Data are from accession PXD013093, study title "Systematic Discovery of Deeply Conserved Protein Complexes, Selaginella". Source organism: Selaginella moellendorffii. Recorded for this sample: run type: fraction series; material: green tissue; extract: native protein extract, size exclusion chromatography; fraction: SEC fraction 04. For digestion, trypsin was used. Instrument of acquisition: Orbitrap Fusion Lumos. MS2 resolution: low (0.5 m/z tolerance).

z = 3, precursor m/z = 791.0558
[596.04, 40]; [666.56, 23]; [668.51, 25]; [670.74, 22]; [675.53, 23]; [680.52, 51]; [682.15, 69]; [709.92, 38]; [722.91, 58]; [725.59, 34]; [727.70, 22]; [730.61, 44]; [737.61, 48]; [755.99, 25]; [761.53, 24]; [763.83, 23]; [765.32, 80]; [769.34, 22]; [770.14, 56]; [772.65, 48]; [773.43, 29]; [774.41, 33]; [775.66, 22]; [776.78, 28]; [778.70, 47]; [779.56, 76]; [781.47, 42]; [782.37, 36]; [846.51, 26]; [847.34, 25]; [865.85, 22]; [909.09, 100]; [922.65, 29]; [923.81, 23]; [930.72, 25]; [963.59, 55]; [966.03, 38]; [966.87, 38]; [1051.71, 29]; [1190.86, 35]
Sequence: EDPALKPVLDEIEQGGPAAM[Oxidation]M[Oxidation]K
Estimated probability: 0.90
Alternatives: none close
Chemical formula: C101H167N25O36S2 | Theoretical neutral mass: 2370.1447 Da | Bonds covered: 8 of 21 | Observed mass: 2370.146 Da | Order not fixed by the main ion series: E1-V8, D10-I12, Q14-G15, P17-A18, M20-K22
Assignments:
[596.04, 40] "n/a"; [666.56, 23] "n/a"; [668.51, 25] "n/a"; [670.74, 22] "n/a"; [675.53, 23] "n/a"; [680.52, 51] "y6"; [682.15, 69] "n/a"; [709.92, 38] "n/a"; [722.91, 58] "n/a"; [725.59, 34] "b13^2"; [727.70, 22] "n/a"; [730.61, 44] "n/a"; [737.61, 48] "y7"; [755.99, 25] "n/a"; [761.53, 24] "y14^2"; [763.83, 23] "n/a"; [765.32, 80] "n/a"; [769.34, 22] "n/a"; [770.14, 56] "n/a"; [772.65, 48] "n/a"; [773.43, 29] "n/a"; [774.41, 33] "n/a"; [775.66, 22] "n/a"; [776.78, 28] "n/a"; [778.70, 47] "n/a"; [779.56, 76] "n/a"; [781.47, 42] "n/a"; [782.37, 36] "n/a"; [846.51, 26] "b16^2"; [847.34, 25] "n/a"; [865.85, 22] "n/a"; [909.09, 100] "n/a"; [922.65, 29] "y9"; [923.81, 23] "n/a"; [930.72, 25] "b18^2"; [963.59, 55] "b9"; [966.03, 38] "b19^2"; [966.87, 38] "n/a"; [1051.71, 29] "y10"; [1190.86, 35] "n/a"